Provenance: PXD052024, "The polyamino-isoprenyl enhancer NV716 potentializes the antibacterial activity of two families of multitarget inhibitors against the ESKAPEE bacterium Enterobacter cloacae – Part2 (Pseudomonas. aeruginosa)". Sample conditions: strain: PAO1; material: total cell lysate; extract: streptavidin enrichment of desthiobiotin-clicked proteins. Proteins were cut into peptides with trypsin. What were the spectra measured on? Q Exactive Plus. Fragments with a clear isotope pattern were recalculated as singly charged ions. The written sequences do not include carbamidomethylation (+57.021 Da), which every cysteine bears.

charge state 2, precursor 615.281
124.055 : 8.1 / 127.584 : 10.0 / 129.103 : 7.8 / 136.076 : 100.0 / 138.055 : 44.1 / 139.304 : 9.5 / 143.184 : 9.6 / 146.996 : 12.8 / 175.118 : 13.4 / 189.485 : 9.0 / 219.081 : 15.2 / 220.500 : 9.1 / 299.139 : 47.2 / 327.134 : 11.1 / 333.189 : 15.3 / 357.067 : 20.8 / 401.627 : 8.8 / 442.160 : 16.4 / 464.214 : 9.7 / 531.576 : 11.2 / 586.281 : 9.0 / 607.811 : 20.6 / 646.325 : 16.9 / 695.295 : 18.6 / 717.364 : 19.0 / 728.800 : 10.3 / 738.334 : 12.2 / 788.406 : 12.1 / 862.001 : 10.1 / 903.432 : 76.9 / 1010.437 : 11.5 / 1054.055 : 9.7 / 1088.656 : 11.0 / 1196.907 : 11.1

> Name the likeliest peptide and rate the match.
YYDAASNGVNR - very high, 99%

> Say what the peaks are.
- immonium Y, 136.076
- y1, 175.118
- a2, 299.139
- b2, 327.134
- b3, 442.160
- y6, 646.325
- y7, 717.364
- y8, 788.406
- y9, 903.432